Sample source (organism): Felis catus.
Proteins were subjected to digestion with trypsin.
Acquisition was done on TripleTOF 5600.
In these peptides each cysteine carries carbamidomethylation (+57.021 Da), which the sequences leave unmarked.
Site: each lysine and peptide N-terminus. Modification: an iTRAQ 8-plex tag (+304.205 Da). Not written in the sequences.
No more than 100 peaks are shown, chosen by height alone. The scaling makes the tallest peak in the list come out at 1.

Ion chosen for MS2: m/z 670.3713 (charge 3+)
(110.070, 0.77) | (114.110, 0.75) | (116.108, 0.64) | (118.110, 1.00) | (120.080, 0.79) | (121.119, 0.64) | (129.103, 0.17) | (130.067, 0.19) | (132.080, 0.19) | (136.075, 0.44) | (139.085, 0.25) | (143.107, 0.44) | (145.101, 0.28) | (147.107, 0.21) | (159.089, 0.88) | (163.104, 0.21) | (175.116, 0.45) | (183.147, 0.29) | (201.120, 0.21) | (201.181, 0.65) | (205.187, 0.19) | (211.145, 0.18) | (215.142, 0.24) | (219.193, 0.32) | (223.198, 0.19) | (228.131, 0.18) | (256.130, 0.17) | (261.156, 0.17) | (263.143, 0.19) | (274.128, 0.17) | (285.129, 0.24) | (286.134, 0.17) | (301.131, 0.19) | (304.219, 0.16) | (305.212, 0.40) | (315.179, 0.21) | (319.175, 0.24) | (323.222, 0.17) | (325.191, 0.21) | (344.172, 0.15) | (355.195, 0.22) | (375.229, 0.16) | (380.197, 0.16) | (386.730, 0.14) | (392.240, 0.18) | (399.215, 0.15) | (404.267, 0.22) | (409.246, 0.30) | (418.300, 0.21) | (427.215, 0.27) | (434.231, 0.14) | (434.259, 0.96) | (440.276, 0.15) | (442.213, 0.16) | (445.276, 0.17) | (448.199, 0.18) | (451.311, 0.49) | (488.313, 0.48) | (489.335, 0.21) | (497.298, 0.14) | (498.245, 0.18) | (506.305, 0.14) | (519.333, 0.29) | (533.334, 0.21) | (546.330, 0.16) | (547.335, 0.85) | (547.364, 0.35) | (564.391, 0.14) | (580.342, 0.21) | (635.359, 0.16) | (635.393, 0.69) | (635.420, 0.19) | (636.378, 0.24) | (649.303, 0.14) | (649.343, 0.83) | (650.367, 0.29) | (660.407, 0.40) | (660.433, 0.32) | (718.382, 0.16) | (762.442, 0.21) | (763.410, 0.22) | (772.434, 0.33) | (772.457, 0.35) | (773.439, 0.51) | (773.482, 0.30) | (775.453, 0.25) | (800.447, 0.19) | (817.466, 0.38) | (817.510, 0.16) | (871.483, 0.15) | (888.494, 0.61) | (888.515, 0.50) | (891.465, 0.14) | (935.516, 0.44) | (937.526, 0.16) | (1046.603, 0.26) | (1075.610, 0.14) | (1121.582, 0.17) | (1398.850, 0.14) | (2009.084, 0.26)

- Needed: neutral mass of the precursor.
  2008.092 Da, the result of (m/z minus 1.00728) times 3.

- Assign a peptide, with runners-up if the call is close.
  {"ELLNNWYHFLVTR": 0.99}

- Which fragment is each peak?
  110.070: immonium H
114.110: reporter ion
116.108: reporter ion
118.110: reporter ion
121.119: reporter ion
136.075: immonium Y
159.089: immonium W
175.116: y1
305.212: intact tag
375.229: y3
386.730: y6^2
434.259: b1
448.199: internal YHF
488.313: y4
547.335: b2
635.393: y5
660.433: b3
772.457: y6
871.483: b5-NH3
888.515: b5
935.516: y7
1121.582: y8

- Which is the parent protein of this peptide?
  Nuclear pore complex protein Nup85 (NUP85, A0ABI8AJQ3), residues 299 to 311.

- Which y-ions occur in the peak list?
  y1, y3, y4, y5, y6, y7 and y8.